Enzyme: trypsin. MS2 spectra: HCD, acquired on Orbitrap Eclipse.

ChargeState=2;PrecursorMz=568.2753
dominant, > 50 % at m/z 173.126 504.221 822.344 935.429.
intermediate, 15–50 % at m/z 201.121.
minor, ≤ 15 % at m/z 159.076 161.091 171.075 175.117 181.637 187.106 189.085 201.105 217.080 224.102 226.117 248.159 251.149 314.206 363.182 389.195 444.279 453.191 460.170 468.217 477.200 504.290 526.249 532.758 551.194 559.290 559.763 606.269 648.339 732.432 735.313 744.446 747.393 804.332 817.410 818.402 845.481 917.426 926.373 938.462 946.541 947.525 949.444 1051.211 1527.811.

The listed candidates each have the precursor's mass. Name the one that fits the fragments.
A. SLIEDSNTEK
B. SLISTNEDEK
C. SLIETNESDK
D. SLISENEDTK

D
Matches among the b and y ions: 5 for A, 6 for B, 5 for C and 9 for D.

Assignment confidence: high
Interpreted peaks: y(2) 248.159, y(3) 363.182, y(5) 606.269, y(6) 735.313, y(7) 822.344, y(8) 935.429, y(8) 2+ 468.217, b(2) 201.121, b(3) 314.206, y(7)-H2O 804.332, y(8)-H2O 917.426, a(2) 173.126, precursor-NH3 2+ 559.763, SE-CO internal 189.085, SE internal 217.080